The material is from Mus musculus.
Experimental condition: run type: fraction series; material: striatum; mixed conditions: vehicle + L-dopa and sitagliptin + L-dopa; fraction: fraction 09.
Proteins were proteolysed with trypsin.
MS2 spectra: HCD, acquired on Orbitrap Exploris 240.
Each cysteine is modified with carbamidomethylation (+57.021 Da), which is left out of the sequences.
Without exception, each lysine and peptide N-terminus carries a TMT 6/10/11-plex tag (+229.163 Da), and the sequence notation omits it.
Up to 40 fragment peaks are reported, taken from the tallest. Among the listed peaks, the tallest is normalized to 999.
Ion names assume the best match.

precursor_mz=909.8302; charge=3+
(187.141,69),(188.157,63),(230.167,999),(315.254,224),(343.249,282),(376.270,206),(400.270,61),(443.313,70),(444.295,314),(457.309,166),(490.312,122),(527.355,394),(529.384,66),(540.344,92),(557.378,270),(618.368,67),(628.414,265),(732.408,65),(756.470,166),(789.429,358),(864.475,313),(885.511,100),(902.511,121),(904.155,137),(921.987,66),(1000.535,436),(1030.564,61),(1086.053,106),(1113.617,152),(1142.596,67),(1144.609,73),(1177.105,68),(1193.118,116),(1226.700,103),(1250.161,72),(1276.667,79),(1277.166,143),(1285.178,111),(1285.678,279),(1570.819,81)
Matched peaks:
230.167 tag ion
1000.535 b7
789.429 y5
444.295 b2
864.475 y13 2+
343.249 b1
557.378 b3
628.414 b4
315.254 a1
376.270 y1
756.470 b5
1113.617 b8
904.155 parent-NH3 3+
490.312 y2
902.511 y6
1193.118 y19 2+
1086.053 y17 2+
1226.700 b9
885.511 b6
1144.609 y8
618.368 y3
1142.596 y18 2+
529.384 a3
921.987 y14 2+
732.408 y4
1030.564 y7
Proposed peptides:
* LTLAQEDLISNRNQIGNQNK	99%
Modifications: only the fixed ones
Molecular formula: C110[13C]8H201N33[15N]2O38
Explained intensity: 75%
Cleavages seen: 17 of 19
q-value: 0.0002
Species: Mus musculus
Neutral mass: 2726.469 Da